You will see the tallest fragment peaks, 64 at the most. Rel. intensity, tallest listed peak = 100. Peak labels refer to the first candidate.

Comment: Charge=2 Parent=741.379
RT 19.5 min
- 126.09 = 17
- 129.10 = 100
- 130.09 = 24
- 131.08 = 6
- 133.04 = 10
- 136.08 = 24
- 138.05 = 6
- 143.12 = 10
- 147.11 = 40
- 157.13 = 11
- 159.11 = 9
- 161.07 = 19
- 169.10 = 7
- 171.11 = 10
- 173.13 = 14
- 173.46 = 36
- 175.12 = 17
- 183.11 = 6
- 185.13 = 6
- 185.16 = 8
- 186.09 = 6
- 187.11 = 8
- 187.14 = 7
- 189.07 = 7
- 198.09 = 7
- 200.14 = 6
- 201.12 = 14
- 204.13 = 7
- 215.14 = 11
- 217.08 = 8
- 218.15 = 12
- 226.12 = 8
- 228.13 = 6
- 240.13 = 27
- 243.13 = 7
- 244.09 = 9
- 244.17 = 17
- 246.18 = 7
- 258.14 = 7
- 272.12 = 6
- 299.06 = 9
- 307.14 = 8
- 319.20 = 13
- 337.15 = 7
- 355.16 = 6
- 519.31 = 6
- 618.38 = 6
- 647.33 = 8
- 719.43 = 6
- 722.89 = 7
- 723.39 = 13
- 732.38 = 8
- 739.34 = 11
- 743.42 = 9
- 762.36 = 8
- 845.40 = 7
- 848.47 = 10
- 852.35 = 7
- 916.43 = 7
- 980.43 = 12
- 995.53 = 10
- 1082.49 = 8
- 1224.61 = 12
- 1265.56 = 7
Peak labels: 147.11 [y1] | 218.15 [y2] | 319.20 [y3] | 519.31 [y5] | 618.38 [y6] | 719.43 [y7] | 848.47 [y8] | 1224.61 [y11] | 258.14 [b2] | 129.10 [y1-18] | 130.09 [y1-17] | 200.14 [y2-18] | 201.12 [y2-17] | 240.13 [b2-18] | 355.16 [b3-18] | 732.38 [precursor-18(2+)]
Rank 1: EKDNFETVTVTAK [firm, 99%]
Modifications: none
Molecular formula: C64H104N16O24
Matched intensity: 38%
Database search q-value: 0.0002
Precursor neutral mass: 1480.743 Da

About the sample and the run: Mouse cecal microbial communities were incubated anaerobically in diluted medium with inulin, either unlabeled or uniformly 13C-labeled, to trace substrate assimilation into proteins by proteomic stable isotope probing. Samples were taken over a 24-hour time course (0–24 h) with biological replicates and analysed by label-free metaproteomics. Cleaved with trypsin. Mass spectrometer: Orbitrap Fusion. Fragmentation method: HCD.